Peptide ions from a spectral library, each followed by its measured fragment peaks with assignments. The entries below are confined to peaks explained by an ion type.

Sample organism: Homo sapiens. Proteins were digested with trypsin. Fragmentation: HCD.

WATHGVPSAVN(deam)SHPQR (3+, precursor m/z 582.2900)
(110.071, 302) [immonium H]
(159.092, 147) [immonium W]
(175.119, 181) [y1]
(195.087, 80) [internal-HG]
(230.128, 65) [a2]
(239.114, 88) [internal-TH]
(258.124, 190) [b2]
(269.148, 85) [y4(2+)]
(294.156, 63) [internal-HGV]
(296.134, 48) [internal-THG]
(312.664, 206) [y5(2+)]
(359.171, 58) [b3]
(370.178, 227) [y6(2+)]
(383.203, 45) [y3-NH3]
(395.206, 46) [internal-THGV]
(400.229, 899) [y3]
(419.713, 181) [y7(2+)]
(454.226, 44) [b9(2+)]
(462.903, 337) [y13(3+)]
(496.586, 305) [y14(3+)]
(520.262, 71) [y4-NH3]
(537.290, 155) [y4]
(538.277, 268) [y10-H2O(2+)]
(538.766, 70) [y10-NH3(2+)]
(547.276, 673) [y10(2+)]
(553.254, 49) [b5]
(576.287, 467) [precursor-H2O(3+)]
(624.321, 336) [y5]
(625.316, 434) [y12(2+)]
(634.309, 73) [b6-H2O]
(652.319, 589) [b6]
(693.854, 224) [y13(2+)]
(739.346, 999) [y6]
(744.370, 63) [y14(2+)]
(836.396, 60) [b8]
(838.418, 170) [y7]
(889.429, 167) [b9-H2O]
(907.443, 339) [b9]
(909.464, 49) [y8]
(996.478, 55) [y9]
(1006.513, 80) [b10]
(1093.547, 220) [y10]
(1208.564, 60) [b12]
ID confidence: near certain

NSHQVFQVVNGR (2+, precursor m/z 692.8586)
(110.072, 409) [immonium H]
(120.081, 51) [immonium F]
(158.093, 52) [y1-NH3]
(175.119, 208) [y1]
(225.099, 65) [internal-SH]
(228.134, 57) [internal-QV]
(232.141, 52) [y2]
(266.124, 105) [internal-HQ]
(321.131, 269) [b3-H2O]
(339.142, 331) [b3]
(346.184, 192) [y3]
(353.155, 50) [internal-SHQ]
(365.193, 66) [internal-HQV]
(375.201, 47) [internal-QVF]
(445.251, 218) [y4]
(450.172, 73) [b4-NH3]
(467.200, 450) [b4]
(544.322, 299) [y5]
(566.269, 295) [b5]
(583.812, 80) [y10-NH3(2+)]
(592.322, 750) [y10(2+)]
(672.381, 227) [y6]
(819.448, 999) [y7]
(918.516, 855) [y8]
(1029.548, 105) [y9-NH3]
(1046.572, 951) [y9]
ID confidence: near certain

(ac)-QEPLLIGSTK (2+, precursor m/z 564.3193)
(101.071, 36) [immonium Q]
(102.055, 60) [immonium E]
(129.102, 125) [y1-H2O]
(130.086, 58) [y1-NH3]
(143.081, 402) [a1]
(143.117, 16) [internal-IG-CO]
(147.113, 127) [y1]
(171.076, 114) [b1]
(171.112, 31) [internal-IG]
(183.149, 397) [internal-PL-CO]
(199.180, 62) [internal-LL-CO]
(211.144, 420) [internal-PL]
(227.175, 67) [internal-LL]
(230.149, 50) [y2-H2O]
(240.135, 17) [internal-IGS-H2O]
(248.160, 170) [y2]
(258.144, 18) [internal-IGS]
(272.124, 282) [a2]
(282.108, 112) [b2-H2O]
(283.093, 155) [b2-NH3]
(284.196, 24) [internal-LIG]
(300.119, 139) [b2]
(317.180, 29) [y3-H2O]
(324.228, 480) [internal-PLL]
(335.193, 148) [y3]
(359.191, 25) [internal-IGST]
(371.230, 26) [internal-LIGS]
(374.203, 117) [y4-H2O]
(380.145, 126) [b3-NH3]
(392.214, 668) [y4]
(414.763, 131) [y8(2+)]
(437.313, 84) [internal-PLLI]
(487.288, 53) [y5-H2O]
(492.250, 19) [b4-H2O]
(493.233, 18) [b4-NH3]
(494.335, 38) [internal-PLLIG]
(505.298, 588) [y5]
(510.254, 27) [b4]
(555.314, 58) [precursor-H2O(2+)]
(581.369, 46) [internal-PLLIGS]
(600.370, 40) [y6-H2O]
(605.325, 47) [b5-H2O]
(618.382, 633) [y6]
(731.465, 313) [y7]
(810.504, 75) [y8-H2O]
(828.518, 999) [y8]
(957.562, 27) [y9]
ID confidence: near certain